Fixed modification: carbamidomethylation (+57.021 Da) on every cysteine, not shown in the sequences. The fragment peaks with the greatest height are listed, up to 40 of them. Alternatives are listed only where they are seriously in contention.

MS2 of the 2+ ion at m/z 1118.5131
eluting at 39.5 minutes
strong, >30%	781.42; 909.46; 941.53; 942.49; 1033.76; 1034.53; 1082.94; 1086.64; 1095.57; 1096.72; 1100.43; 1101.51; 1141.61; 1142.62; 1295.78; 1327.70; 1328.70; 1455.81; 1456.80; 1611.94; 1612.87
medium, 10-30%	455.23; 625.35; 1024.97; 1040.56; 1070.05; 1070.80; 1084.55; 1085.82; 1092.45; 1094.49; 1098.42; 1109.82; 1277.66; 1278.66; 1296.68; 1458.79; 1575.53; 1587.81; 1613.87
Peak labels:
b6: 625.35
b8: 781.42
b9: 909.46
y8: 941.53
y8 iso1: 942.49
y18(2+): 1033.76
y9: 1040.56
b10: 1095.57
p-H2O(2+): 1109.82
y10: 1141.61
y10 iso1: 1142.62
b12-H2O: 1277.66
b12: 1295.78
b12 iso1: 1296.68
y11: 1327.70
y11 iso1: 1328.70
y12: 1455.81
y12 iso1: 1456.80
b13: 1458.79
b14: 1587.81
y14: 1611.94
y14 iso1: 1612.87
First choice: VAHSDDGVQWTVYEEQGTSK, fairly high, 90%
PTMs: none; Elemental formula: C96H142N26O36; Monoisotopic mass: 2235.0080 Da; Precursor mass error: +1.6 ppm; Backbone bonds with an ion: 9 of 19; Source protein: Lactadherin (Mfge8, P70490); Protein's organism: Rattus norvegicus; Order taken from the database: V1-A2, H3-D6, G7-V8, E15-K20

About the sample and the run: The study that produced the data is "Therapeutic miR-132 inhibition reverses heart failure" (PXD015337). The sample was sourced from Rattus norvegicus. Sample details: material: neonatal rat cardiomyocytes, membrane protein fraction. Digestion was done with trypsin. The mass spectrometer was Orbitrap Fusion Lumos. Fragment m/z values are accurate only to about 0.5.